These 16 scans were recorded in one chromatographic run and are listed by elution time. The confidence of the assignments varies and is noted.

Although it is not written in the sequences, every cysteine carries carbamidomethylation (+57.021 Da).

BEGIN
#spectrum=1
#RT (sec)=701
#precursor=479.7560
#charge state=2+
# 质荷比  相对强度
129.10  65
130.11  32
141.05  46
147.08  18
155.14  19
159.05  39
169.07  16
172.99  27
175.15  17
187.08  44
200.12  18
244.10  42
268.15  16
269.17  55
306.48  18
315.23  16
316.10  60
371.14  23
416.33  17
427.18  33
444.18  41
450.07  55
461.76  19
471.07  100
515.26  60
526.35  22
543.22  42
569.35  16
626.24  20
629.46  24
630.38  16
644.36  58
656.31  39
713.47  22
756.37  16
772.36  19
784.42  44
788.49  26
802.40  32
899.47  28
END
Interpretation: none found

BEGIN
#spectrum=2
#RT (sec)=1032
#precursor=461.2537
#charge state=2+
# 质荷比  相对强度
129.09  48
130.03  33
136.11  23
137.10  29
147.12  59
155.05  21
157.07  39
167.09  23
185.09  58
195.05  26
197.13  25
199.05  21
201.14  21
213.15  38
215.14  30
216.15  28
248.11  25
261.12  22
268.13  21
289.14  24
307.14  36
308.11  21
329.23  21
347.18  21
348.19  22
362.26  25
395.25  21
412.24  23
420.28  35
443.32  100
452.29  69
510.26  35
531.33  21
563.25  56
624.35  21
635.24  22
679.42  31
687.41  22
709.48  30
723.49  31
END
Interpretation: R[Label:13C(6)15N(4)]LDDNIR[Label:13C(6)15N(4)] - 0.35; or PTTNLFTK - 0.20
Peak identities (top candidate): 452.29 (p-H2O 2+), 185.09 (y(1)), 510.26 (b(4)), 167.09 (y(1)-H2O), 412.24 (y(3)), 624.35 (b(5)), 395.25 (b(3))

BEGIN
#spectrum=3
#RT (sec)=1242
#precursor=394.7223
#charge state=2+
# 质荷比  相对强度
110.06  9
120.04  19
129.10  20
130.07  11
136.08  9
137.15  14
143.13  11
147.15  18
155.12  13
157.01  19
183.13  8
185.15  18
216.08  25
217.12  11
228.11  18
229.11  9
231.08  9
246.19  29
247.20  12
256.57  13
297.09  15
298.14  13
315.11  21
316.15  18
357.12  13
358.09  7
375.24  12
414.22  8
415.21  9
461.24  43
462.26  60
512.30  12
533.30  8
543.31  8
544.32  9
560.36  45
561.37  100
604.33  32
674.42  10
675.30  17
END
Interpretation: ALASSGFK[Label:13C(6)15N(2)] - 0.30; or NLMALAR - 0.10
Peak identities (top candidate): 604.33 (y(6)), 157.01 (a(2)), 120.04 (imm(F)), 228.11 (a(3)), 185.15 (b(2)), 137.15 (y(1)-H2O), 155.12 (y(1)), 533.30 (y(5))

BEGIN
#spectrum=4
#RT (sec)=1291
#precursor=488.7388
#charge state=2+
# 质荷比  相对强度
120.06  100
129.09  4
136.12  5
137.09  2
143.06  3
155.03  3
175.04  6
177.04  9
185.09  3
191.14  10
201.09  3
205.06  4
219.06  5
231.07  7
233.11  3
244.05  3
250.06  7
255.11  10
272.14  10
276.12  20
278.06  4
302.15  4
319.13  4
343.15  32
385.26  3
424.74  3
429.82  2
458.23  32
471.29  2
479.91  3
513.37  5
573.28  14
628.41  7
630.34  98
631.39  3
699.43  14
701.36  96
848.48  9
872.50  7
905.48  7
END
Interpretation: NYADQISR[Label:13C(6)15N(4)] - 0.90
Cleavages seen: 6 of 7
Peak identities: 699.43 (y(6)), 255.11 (y(2)-NH3), 272.14 (y(2)), 628.41 (y(5)), 136.12 (imm(Y)), 513.37 (y(4)), 278.06 (b(2)), 185.09 (y(1)), 385.26 (y(3)), 479.91 (p-H2O 2+)

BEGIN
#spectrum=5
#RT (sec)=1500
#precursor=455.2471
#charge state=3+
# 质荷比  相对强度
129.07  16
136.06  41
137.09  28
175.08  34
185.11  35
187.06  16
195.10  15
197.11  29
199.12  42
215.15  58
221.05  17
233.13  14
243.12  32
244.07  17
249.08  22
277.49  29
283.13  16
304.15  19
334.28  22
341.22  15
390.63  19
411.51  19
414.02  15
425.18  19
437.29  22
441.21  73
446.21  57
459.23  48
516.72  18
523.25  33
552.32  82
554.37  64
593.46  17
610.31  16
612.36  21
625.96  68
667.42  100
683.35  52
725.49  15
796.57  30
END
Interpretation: TVDTK[Label:13C(6)15N(2)]QAQDLAR[Label:13C(6)15N(4)] - 0.90
Cleavages seen: 5 of 11
Peak identities: 441.21 (b(8) 2+), 683.35 (y(6)), 185.11 (y(1)), 277.49 (b(5) 2+), 612.36 (y(5)), 341.22 (b(6) 2+)

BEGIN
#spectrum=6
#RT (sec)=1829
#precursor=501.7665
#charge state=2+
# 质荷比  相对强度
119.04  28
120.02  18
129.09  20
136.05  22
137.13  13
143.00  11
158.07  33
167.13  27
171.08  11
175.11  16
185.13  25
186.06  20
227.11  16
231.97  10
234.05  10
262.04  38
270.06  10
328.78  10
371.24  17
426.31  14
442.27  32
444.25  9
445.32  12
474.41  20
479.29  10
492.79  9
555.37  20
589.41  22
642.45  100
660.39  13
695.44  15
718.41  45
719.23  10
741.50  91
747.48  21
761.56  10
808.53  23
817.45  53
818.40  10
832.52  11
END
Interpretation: TCVSLAVSR[Label:13C(6)15N(4)] - 0.99
Cleavages seen: 6 of 8
Peak identities: 642.45 (y(6)), 741.50 (y(7)), 262.04 (b(2)), 442.27 (y(4)), 167.13 (y(1)-H2O), 185.13 (y(1)), 555.37 (y(5)), 371.24 (y(3)), 234.05 (a(2)), 492.79 (p-H2O 2+)

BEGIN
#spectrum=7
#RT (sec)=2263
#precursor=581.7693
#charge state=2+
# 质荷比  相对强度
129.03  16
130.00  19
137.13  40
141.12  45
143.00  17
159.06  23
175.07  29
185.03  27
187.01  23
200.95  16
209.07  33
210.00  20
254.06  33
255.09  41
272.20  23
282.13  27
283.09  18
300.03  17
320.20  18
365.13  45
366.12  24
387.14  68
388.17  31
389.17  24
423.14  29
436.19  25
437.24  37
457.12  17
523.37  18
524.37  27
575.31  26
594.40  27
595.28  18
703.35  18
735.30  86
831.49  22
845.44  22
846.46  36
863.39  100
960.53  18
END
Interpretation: LWQCGEGFR[Label:13C(6)15N(4)] - 0.99
Cleavages seen: 5 of 8
Peak identities: 863.39 (y(7)), 735.30 (y(6)), 185.03 (y(1)), 282.13 (b(2)-H2O), 575.31 (y(5)), 389.17 (y(3)), 272.20 (a(2)), 159.06 (imm(W)), 845.44 (y(7)-H2O), 300.03 (b(2))

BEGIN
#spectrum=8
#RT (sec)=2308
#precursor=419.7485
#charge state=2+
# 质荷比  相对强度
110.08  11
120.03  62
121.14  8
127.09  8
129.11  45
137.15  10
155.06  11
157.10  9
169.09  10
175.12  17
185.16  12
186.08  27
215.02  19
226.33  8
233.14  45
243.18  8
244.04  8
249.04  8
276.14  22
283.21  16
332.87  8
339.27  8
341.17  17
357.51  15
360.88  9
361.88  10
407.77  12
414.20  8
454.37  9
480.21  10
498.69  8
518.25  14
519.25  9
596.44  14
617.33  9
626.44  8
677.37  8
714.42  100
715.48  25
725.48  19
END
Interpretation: IEAAIWK[Label:13C(6)15N(2)] - 0.80
Peak identities: 725.48 (y(6)), 341.17 (y(2)), 596.44 (y(5)), 155.06 (y(1)), 137.15 (y(1)-H2O), 454.37 (y(3)), 243.18 (b(2))

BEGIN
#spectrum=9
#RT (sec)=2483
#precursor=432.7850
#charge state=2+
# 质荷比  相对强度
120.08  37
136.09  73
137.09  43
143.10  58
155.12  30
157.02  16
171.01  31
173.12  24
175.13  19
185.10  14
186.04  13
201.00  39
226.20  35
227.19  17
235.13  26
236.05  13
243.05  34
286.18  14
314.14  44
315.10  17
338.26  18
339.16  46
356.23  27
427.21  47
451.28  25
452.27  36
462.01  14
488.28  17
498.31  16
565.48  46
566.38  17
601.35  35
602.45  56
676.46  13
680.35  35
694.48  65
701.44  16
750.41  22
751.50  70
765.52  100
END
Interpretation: VAELLLAK[Label:13C(6)15N(2)] - 0.99
Cleavages seen: 7 of 7
Peak identities: 765.52 (y(7)), 694.48 (y(6)), 143.10 (a(2)), 565.48 (y(5)), 339.16 (y(3)), 452.27 (y(4)), 226.20 (y(2)), 171.01 (b(2)), 155.12 (y(1)), 566.38 (y(5) M+1), 498.31 (a(5)), 676.46 (y(6)-H2O)

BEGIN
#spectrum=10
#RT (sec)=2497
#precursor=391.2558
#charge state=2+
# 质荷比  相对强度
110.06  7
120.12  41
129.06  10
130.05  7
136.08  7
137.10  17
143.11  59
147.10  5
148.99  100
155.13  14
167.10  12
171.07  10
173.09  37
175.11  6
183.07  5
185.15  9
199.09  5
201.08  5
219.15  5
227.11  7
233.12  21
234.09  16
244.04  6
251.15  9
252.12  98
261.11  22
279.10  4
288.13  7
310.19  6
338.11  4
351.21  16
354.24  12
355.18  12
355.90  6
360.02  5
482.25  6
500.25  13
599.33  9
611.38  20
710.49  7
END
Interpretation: AVFLVPK[Label:13C(6)15N(2)] - 0.99
Cleavages seen: 6 of 6
Peak identities: 252.12 (y(2)), 143.11 (a(2)), 120.12 (imm(F)), 233.12 (y(4) 2+), 611.38 (y(5)), 137.10 (y(1)-H2O), 351.21 (y(3)), 155.13 (y(1)), 171.07 (b(2)), 599.33 (a(6)), 710.49 (y(6)), 355.90 (y(6) 2+)

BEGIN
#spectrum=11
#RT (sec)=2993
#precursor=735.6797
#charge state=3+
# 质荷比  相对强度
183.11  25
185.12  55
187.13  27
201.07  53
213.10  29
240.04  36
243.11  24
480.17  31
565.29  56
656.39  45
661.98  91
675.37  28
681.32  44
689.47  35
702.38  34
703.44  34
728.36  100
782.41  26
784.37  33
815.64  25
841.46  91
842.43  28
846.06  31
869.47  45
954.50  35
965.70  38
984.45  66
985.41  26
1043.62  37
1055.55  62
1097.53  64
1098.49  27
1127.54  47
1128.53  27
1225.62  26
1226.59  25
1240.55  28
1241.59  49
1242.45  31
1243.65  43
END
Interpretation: EQQEAIEHIDEVQNEIDR[Label:13C(6)15N(4)] - 0.90
Cleavages seen: 8 of 17
Peak identities: 661.98 (b(11) 2+), 185.12 (y(1)), 1127.54 (y(9)), 656.39 (y(5)), 681.32 (b(6)-H2O), 689.47 (y(11) 2+), 702.38 (b(12)-H2O 2+), 784.37 (y(6)), 846.06 (y(14) 2+), 1240.55 (y(10)), 1128.53 (y(9) M+1)

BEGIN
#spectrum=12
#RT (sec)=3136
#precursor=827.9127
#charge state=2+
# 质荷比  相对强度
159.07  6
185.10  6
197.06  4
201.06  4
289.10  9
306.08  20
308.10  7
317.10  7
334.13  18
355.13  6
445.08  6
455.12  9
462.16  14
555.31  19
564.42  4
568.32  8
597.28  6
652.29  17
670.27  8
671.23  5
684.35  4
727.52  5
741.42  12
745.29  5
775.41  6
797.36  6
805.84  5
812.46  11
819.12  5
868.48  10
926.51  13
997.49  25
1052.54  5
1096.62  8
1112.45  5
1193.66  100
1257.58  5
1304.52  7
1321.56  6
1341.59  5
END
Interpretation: WFQPVANAADAEAVR[Label:13C(6)15N(4)] - 0.99
Cleavages seen: 11 of 14
Peak identities: 1193.66 (y(12)), 997.49 (y(10)), 306.08 (a(2)), 555.31 (y(5)), 334.13 (b(2)), 652.29 (y(6)-H2O or y(13)-H2O 2+), 462.16 (b(3)), 926.51 (y(9)), 741.42 (y(7)), 812.46 (y(8)), 455.12 (y(9)-H2O 2+ or y(9)-NH3 2+), 1096.62 (y(11)), 670.27 (y(6)), 1304.52 (y(13)-NH3), 317.10 (b(2)-NH3), 597.28 (y(12) 2+), 445.08 (b(3)-NH3), 355.13 (y(3)), 185.10 (y(1)), 1321.56 (y(13)), 819.12 (p-H2O 2+)

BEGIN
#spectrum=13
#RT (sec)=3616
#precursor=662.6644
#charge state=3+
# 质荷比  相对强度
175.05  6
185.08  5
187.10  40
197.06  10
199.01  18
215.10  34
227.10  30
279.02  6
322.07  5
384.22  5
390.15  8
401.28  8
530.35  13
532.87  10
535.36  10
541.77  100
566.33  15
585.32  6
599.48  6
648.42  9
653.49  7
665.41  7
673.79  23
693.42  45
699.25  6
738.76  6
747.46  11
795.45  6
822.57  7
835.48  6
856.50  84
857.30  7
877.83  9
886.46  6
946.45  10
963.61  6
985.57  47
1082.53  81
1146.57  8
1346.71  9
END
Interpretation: TLYDFPGNDAEDLPFK[Label:13C(6)15N(2)]K[Label:13C(6)15N(2)] - 0.85
Cleavages seen: 6 of 16
Peak identities: 187.10 (a(2)), 215.10 (b(2)), 673.79 (y(12) 2+), 747.46 (y(13) 2+), 535.36 (y(4)), 946.45 (y(8)-NH3), 197.06 (b(2)-H2O), 877.83 (y(15)-H2O 2+ or y(15)-NH3 2+), 1346.71 (y(12)), 648.42 (y(5)), 886.46 (y(15) 2+), 963.61 (y(8)), 322.07 (y(8) 3+)

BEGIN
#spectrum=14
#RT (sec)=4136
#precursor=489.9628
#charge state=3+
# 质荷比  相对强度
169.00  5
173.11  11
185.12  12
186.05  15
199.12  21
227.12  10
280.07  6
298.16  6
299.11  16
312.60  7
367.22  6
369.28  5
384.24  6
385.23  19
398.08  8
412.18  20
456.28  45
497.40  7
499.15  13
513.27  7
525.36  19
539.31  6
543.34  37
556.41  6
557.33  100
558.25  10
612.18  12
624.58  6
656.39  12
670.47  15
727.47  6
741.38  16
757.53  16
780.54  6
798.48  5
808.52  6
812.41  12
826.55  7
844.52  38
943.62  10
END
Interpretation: LIGQIVSSITASLR[Label:13C(6)15N(4)] - 0.99
Cleavages seen: 11 of 13
Peak identities: 557.33 (y(5)), 456.28 (y(4)), 844.52 (y(8)), 199.12 (a(2)), 412.18 (b(4)), 385.23 (y(3)), 525.36 (b(5)), 757.53 (y(7)), 670.47 (y(6)), 185.12 (y(1)), 943.62 (y(9)), 227.12 (b(2)), 558.25 (y(5) M+1), 497.40 (a(5)), 826.55 (y(8)-H2O), 384.24 (a(4)), 780.54 (b(8)-H2O), 539.31 (y(5)-H2O), 367.22 (y(3)-H2O), 298.16 (y(2)), 798.48 (b(8))

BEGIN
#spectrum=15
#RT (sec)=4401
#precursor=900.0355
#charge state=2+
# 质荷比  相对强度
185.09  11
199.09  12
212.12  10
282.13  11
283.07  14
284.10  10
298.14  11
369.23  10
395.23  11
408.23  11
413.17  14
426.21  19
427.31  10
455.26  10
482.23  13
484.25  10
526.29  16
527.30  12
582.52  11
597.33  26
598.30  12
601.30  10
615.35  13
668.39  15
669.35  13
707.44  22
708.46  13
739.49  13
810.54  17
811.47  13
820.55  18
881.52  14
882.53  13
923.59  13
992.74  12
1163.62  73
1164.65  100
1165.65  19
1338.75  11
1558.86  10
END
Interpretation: VVVYSNTIQSIIAIIR[Label:13C(6)15N(4)] - 0.90
Cleavages seen: 5 of 15
Peak identities: 482.23 (y(4)), 923.59 (y(8)), 199.09 (b(2)), 1338.75 (y(12)), 298.14 (y(2) or b(3)), 185.09 (y(1))

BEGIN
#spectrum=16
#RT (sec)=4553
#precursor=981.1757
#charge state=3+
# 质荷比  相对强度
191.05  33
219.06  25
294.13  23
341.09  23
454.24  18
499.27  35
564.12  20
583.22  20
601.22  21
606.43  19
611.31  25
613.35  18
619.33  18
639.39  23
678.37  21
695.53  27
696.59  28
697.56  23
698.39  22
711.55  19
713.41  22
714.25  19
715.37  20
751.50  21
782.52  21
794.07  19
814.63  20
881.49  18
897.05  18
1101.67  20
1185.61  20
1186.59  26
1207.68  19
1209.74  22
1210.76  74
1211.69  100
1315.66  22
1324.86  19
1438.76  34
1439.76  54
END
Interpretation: DGHSASGPSSPAVLTVLYPPRQPTFTTR at M+2 - 0.45
Peak identities: 1315.66 (y(25) 2+)

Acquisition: The sample was taken from Homo sapiens. Digestion protease: trypsin. Setup: Orbitrap Ascend, HCD. Fragment m/z values are accurate only to about 0.5.